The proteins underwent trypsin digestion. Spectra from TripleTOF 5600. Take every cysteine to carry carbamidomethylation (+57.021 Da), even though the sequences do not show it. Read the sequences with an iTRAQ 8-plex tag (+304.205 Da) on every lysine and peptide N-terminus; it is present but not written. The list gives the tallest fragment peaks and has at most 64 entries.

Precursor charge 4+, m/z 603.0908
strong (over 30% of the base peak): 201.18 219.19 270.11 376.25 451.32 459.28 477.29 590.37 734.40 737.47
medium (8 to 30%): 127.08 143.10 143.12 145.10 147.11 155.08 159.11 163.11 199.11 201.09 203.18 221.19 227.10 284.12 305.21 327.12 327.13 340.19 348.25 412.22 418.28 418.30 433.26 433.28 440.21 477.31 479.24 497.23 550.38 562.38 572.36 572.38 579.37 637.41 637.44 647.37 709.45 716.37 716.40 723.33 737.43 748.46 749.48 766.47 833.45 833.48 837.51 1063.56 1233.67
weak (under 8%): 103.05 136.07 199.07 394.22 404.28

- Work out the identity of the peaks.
  451.32 -> y1, 550.38 -> y2, 637.41 -> y3, 766.47 -> y4, 837.51 -> y5, 376.25 -> b1, 477.29 -> b2, 590.37 -> b3, 737.43 -> b4, 1063.56 -> b8, 1233.67 -> b10, 748.46 -> y4-18, 459.28 -> b2-18, 572.38 -> b3-18, 348.25 -> a1, 562.38 -> a3, 709.45 -> a4, 270.11 -> internal PGD, 284.12 -> internal GPE, 440.21 -> internal PGDGI, 497.23 -> internal PGDGIG, 305.21 -> tag ion

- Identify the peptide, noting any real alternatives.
  ATLFPGDGIGPEIAESVK (secure)